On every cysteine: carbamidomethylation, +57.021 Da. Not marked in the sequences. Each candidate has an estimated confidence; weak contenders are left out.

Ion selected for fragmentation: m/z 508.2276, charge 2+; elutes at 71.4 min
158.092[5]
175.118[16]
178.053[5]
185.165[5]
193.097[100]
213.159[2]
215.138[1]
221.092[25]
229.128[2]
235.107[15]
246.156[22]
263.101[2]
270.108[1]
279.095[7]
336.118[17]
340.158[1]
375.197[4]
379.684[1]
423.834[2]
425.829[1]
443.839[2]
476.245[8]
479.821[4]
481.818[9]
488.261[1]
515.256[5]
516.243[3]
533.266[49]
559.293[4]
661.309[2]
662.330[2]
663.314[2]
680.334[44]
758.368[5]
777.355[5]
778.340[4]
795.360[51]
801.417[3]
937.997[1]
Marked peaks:
  193.097 a2
  795.360 y7
  533.266 y5
  680.334 y6
  221.092 b2
  246.156 y2
  336.118 b3
  175.118 y1
  235.107 int. DF-CO
  476.245 y4
  279.095 int. YD
  777.355 y7-H2O
  515.256 y5-H2O
  158.092 y1-NH3
  778.340 y7-NH3
  375.197 y3
  516.243 y5-NH3
  263.101 int. DF
  663.314 y6-NH3
  229.128 y2-NH3
  662.330 y6-H2O
Proposed sequence: GYDFGTEAR
Reliability: confident, 99%
Mods: none
Formula: C44H62N12O16
Share of listed intensity explained: 89%
Bond coverage: 7 of 8
Residues whose order the peaks leave open: G1-Y2

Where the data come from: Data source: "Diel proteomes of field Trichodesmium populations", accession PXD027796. Sample conditions: organism: Trichodesmium; material: colonies of mixed morphology; setting: open ocean surface, subtropical Atlantic; extract: SDS protein extract, tryptic digest. The proteins underwent trypsin digestion. Acquisition was done on Q Exactive HF.